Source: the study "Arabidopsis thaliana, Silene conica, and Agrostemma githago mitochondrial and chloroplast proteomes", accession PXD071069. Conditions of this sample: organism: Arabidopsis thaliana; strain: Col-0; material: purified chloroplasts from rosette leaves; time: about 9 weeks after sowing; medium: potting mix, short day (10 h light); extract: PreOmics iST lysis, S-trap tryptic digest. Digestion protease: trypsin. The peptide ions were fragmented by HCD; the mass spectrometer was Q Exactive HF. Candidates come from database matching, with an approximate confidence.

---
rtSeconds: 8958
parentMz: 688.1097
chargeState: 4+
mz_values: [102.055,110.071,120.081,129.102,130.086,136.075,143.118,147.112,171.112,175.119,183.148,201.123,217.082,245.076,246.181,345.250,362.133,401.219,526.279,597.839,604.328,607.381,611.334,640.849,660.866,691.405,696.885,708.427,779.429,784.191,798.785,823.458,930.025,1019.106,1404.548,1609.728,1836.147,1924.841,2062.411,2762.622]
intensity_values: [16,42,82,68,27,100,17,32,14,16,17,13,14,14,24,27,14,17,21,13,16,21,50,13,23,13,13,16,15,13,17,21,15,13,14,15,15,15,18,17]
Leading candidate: KPAHLFLDEIGVAYDEQDTYVVVK
Probability: 90%
Elemental formula: C127H193N29O39; Monoisotopic mass: 2748.4010 Da; Mass error: +3.1 ppm; Bonds covered: 9 of 23; Residues whose order the peaks leave open: K1-E9, I10-G11, A13-Q17, Y20-V21
Interpreted peaks:
102.055 immonium E
110.071 immonium H
120.081 immonium F
129.102 y1-H2O
130.086 y1-NH3
136.075 immonium Y
143.118 internal-IG-CO
147.112 y1
171.112 internal-IG
217.082 internal-DT
245.076 internal-DE
246.181 y2
345.250 y3
526.279 b9^2
607.381 y5
611.334 b11^2
660.866 b12^2
691.405 y6-NH3
708.427 y6
823.458 y7